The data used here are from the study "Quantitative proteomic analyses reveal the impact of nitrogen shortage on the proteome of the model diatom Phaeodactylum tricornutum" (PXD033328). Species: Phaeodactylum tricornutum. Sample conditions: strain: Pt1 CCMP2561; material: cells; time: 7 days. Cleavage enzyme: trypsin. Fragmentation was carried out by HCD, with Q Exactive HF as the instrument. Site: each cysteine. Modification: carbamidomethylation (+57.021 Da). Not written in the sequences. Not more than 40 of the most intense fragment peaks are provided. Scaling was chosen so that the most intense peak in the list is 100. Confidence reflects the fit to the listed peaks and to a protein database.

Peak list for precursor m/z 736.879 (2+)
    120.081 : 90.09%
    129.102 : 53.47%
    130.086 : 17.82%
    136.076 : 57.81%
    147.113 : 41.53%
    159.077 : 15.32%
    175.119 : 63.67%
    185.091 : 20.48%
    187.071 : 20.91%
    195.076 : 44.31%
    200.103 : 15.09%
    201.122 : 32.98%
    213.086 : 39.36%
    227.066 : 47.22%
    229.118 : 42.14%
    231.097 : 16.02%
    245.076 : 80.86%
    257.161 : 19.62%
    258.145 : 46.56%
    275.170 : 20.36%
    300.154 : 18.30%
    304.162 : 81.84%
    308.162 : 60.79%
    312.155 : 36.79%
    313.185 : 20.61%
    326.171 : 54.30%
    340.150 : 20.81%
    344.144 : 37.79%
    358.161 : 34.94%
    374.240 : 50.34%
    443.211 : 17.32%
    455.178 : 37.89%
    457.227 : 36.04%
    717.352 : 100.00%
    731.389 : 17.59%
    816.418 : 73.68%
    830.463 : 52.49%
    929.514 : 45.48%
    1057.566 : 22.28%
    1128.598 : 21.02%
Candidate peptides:
1. EDIDAVVDEIVQK | 99%
PTMs: none
Intensity explained: 43%
Protein match: ABC transporter domain-containing protein (PHATRDRAFT_44756, B7FVI8)
Residues: 156-168
Measured neutral mass: 1471.743 Da
Residues the ladder does not order: E1-D2, D4-A5, D8-I10
Fragment assignments: {"y1-H2O": 129.102, "y1-NH3": 130.086, "y1": 147.113, "b2-H2O": 227.066, "b2": 245.076, "y2-H2O": 257.161, "y2-NH3": 258.145, "y2": 275.170, "int. IDA": 300.154, "b3-H2O": 340.150, "int. DID": 344.144, "b3": 358.161, "y3": 374.240, "int. VVDE": 443.211, "b4-H2O": 455.178, "int. VDEI": 457.227, "y6": 731.389, "y7": 830.463, "y8": 929.514}